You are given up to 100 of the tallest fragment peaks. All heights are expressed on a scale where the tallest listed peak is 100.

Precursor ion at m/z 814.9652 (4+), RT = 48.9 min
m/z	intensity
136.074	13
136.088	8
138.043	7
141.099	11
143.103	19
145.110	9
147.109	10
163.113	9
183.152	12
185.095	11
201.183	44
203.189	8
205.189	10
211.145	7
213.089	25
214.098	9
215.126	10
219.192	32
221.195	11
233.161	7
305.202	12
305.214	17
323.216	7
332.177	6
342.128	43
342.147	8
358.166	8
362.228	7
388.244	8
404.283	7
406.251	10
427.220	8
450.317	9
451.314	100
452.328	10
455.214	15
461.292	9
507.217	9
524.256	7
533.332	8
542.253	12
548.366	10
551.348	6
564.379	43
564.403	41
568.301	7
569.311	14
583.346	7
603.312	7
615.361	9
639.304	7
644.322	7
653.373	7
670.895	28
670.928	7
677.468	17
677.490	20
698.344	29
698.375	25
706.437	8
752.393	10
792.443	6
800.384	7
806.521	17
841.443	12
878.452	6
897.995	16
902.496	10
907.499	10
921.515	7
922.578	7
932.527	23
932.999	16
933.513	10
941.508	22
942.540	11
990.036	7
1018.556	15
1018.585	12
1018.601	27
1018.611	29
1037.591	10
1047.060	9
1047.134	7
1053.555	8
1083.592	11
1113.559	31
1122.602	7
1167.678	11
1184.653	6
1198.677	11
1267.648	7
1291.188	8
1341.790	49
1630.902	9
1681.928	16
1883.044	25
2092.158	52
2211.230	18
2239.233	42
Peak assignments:
- y1, 451.314
- b13, 2092.158
- internal PED, 342.128
- b14, 2239.233
- y2, 564.403
- y6, 1018.611
- b6^2+, 670.895
- b3, 698.375
- b11-H2O^2+, 932.527
- b11^2+, 941.508
- y3, 677.490
- a14, 2211.230
- y4, 806.521
- b11-NH3^2+, 932.999
- b10^2+, 897.995
- b9, 1681.928
- internal PEDL, 455.214
- b2, 569.311
- Imm-Y, 136.074
- b13-H2O^2+, 1037.591
- b1, 406.251
- y7^2+, 583.346
- b12^2+, 990.036
Shortlist:
1) [iTRAQ8plex]-TYEPIK[iTRAQ8plex]PEDLSPLFPDELIK[iTRAQ8plex] [99%]
Mods: an iTRAQ 8-plex tag on the N-terminus, an iTRAQ 8-plex tag on K6 and an iTRAQ 8-plex tag on K20; Precursor error: -2.9 ppm; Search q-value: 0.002; Measured neutral mass: 3255.832 Da

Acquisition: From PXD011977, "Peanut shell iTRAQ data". The biological material was derived from Arachis hypogaea. Recorded for this sample: run type: fraction series; material: shell; extract: high-pH reversed-phase peptide fraction; itraq channels: mixed treatment conditions. enzyme=trypsin. Instrument | TripleTOF 5600.